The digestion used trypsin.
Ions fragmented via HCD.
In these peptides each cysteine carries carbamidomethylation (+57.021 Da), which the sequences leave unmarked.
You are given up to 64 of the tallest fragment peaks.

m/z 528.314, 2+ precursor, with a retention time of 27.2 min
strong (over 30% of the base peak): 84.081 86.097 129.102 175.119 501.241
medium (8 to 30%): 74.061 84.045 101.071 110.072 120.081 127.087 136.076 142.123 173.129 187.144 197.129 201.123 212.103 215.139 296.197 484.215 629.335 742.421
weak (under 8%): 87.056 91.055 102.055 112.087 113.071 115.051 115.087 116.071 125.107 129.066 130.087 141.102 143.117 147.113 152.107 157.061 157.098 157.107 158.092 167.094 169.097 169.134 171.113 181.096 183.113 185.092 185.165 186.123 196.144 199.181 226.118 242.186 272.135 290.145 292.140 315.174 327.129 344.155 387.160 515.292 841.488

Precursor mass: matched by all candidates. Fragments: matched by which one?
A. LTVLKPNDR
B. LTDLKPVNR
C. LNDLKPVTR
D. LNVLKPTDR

Choice A (LTVLKPNDR).

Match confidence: firm
Identified fragments:
- 74.061: Imm-T
- 84.081: Imm-K-17
- 86.097: Imm-L/I
- 87.056: Imm-N
- 112.087: Imm-R-17
- 157.107: y1-18
- 158.092: y1-17
- 173.129: TV-28 internal
- 175.119: y1
- 183.113: TV-18 internal
- 187.144: a2
- 197.129: b2-18
- 201.123: TV internal
- 212.103: PN internal
- 215.139: b2
- 242.186: LK internal
- 272.135: y2-18
- 290.145: y2
- 296.197: b3-18
- 315.174: y5^2+
- 327.129: PND internal
- 387.160: y3-17
- 484.215: y4-17
- 501.241: y4
- 629.335: y5
- 742.421: y6
- 841.488: y7